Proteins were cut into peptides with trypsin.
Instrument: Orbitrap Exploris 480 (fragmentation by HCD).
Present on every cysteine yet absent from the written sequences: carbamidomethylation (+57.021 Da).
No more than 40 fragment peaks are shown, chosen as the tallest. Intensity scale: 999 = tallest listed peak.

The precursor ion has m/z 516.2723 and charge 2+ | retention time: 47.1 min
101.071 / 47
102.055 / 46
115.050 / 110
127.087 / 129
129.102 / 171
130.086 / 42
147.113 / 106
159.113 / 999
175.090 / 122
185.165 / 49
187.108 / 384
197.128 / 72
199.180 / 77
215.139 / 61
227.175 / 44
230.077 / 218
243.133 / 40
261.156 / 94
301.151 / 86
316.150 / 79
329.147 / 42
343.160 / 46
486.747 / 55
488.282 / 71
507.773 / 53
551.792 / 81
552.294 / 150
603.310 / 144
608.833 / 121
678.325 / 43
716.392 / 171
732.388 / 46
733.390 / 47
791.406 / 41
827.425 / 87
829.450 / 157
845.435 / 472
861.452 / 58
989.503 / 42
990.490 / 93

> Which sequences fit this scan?
SVEIDNLNK [99%]

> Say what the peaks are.
immonium E 102.055, y1-18 129.102, y1-17 130.086, y1 147.113, a2 159.113, b2 187.108, int EI-28 215.139, int DN 230.077, int EI 243.133, y2 261.156, b3 316.150, int IDN 343.160, y4 488.282, y5 603.310, y6 716.392, y7-18 827.425, y7 845.435

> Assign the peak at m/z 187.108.
The peak at m/z 187.108 belongs to b2, i.e. the first 2 residues (SV), charge 1+.

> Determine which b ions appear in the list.
b2 and b3.

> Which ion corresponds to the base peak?
The ion at m/z 159.113 is a2, corresponding to the first 2 residues (SV), charge 1+, minus CO.